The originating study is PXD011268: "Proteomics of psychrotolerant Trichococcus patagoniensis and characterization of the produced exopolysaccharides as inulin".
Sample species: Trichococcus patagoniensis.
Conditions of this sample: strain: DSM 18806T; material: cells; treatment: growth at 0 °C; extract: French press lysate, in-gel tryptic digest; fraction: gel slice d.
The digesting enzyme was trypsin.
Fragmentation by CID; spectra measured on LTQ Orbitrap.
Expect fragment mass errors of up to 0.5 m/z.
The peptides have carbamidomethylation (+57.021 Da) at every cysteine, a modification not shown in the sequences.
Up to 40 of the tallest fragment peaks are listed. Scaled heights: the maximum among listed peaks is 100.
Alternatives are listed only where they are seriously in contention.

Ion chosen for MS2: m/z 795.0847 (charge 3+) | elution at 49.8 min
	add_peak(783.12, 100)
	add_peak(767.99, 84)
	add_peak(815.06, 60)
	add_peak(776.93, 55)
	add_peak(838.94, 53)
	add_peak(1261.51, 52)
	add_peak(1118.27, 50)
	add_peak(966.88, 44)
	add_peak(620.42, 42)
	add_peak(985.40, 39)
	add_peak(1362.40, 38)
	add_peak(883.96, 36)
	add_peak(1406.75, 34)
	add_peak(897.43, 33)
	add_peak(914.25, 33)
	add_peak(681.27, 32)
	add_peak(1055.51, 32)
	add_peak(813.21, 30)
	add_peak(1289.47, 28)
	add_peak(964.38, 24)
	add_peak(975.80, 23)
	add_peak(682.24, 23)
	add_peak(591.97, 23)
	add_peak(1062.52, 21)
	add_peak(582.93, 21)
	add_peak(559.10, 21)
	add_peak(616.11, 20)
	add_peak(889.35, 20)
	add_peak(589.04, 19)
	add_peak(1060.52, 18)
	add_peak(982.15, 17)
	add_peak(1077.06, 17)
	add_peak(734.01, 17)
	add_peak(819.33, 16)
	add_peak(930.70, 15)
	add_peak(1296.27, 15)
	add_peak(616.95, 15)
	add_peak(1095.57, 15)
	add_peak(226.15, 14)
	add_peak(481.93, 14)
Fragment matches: 964.38: y8; 481.93: b5; 582.93: b6; 783.12: b8; 1261.51: b12; 1362.40: b13; 975.80: b19²⁺; 966.88: b19-H2O²⁺
Best hit: ALALLTISDHILTGEETTAEER, 80% / other, 20%